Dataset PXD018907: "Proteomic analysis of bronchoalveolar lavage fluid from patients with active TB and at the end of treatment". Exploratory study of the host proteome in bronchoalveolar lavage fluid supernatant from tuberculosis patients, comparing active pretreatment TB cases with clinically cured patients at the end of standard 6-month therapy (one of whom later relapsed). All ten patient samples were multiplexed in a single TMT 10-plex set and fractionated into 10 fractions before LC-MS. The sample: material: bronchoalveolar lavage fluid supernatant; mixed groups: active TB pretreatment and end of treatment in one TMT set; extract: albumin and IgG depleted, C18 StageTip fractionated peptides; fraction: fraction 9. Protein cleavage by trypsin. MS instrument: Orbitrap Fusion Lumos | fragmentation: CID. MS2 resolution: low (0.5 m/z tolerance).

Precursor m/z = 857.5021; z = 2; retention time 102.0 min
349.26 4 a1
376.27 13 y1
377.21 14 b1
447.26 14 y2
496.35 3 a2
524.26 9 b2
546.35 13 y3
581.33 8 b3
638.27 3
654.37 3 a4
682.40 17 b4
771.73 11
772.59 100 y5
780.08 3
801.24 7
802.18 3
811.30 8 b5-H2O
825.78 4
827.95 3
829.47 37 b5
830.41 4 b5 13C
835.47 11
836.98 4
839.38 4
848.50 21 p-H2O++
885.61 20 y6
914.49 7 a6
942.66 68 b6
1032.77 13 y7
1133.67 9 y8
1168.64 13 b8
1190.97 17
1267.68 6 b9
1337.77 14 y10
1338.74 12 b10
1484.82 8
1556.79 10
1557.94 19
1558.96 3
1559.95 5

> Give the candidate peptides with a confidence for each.
(+229.16)-FFGTFLPEVAK(+229.16)
Confidence: near certain, 99%

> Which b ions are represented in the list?
b1, b2, b3, b4, b5, b6, b8, b9 and b10.